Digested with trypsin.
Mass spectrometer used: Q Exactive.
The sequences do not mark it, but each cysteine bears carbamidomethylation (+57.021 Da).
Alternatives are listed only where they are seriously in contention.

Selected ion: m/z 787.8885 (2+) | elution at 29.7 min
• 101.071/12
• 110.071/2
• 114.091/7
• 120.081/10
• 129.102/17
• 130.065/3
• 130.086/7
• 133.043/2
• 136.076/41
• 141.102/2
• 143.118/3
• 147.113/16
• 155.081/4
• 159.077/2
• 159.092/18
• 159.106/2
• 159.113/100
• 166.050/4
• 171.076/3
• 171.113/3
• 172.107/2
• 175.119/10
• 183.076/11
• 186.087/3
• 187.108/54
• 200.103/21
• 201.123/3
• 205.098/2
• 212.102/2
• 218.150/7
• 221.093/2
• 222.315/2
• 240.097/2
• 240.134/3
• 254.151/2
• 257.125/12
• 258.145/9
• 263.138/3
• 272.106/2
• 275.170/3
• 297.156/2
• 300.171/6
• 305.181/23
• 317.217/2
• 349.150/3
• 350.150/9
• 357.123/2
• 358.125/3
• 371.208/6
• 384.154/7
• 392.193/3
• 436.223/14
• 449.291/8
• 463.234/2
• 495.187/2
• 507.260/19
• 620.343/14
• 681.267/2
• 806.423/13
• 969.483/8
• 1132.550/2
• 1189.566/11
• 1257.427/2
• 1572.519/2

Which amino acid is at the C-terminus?
K = lysine.

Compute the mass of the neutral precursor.
Applying (m/z − 1.00728) × 2 yields 1573.762 Da.

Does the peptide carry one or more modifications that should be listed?
Negative.

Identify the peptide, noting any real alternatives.
1) SVAQGYYWLAMSAK, secure

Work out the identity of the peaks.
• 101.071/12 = immonium Q
• 110.071/2 = unknown
• 114.091/7 = unknown
• 120.081/10 = unknown
• 129.102/17 = y1-H2O
• 130.065/3 = unknown
• 130.086/7 = y1-NH3
• 133.043/2 = unknown
• 136.076/41 = immonium Y
• 141.102/2 = unknown
• 143.118/3 = int(VA-CO)
• 147.113/16 = y1
• 155.081/4 = unknown
• 159.077/2 = int(SA)
• 159.092/18 = immonium W
• 159.106/2 = unknown
• 159.113/100 = a2
• 166.050/4 = unknown
• 171.076/3 = unknown
• 171.113/3 = int(VA)
• 172.107/2 = int(AQ-CO)
• 175.119/10 = unknown
• 183.076/11 = unknown
• 186.087/3 = int(QG)
• 187.108/54 = b2
• 200.103/21 = int(AQ)
• 201.123/3 = y2-NH3
• 205.098/2 = unknown
• 212.102/2 = unknown
• 218.150/7 = y2
• 221.093/2 = int(GY)
• 222.315/2 = unknown
• 240.097/2 = unknown
• 240.134/3 = b3-H2O
• 254.151/2 = unknown
• 257.125/12 = int(AQG)
• 258.145/9 = b3
• 263.138/3 = unknown
• 272.106/2 = unknown
• 275.170/3 = unknown
• 297.156/2 = unknown
• 300.171/6 = int(WL)
• 305.181/23 = y3
• 317.217/2 = unknown
• 349.150/3 = int(QGY)
• 350.150/9 = int(YW)
• 357.123/2 = unknown
• 358.125/3 = unknown
• 371.208/6 = int(WLA)
• 384.154/7 = int(GYY)
• 392.193/3 = unknown
• 436.223/14 = y4
• 449.291/8 = unknown
• 463.234/2 = int(YWL)
• 495.187/2 = unknown
• 507.260/19 = y5
• 620.343/14 = y6
• 681.267/2 = unknown
• 806.423/13 = y7
• 969.483/8 = y8
• 1132.550/2 = y9
• 1189.566/11 = y10
• 1257.427/2 = unknown
• 1572.519/2 = unknown

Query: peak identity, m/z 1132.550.
m/z 1132.550 = y9; the last 9 residues (YYWLAMSAK), charge 1+.

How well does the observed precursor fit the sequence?
The error is +1.6 ppm, given a calculated m/z of 787.8872.

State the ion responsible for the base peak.
The peak at m/z 159.113 belongs to a2, i.e. the first 2 residues (SV), charge 1+, minus CO.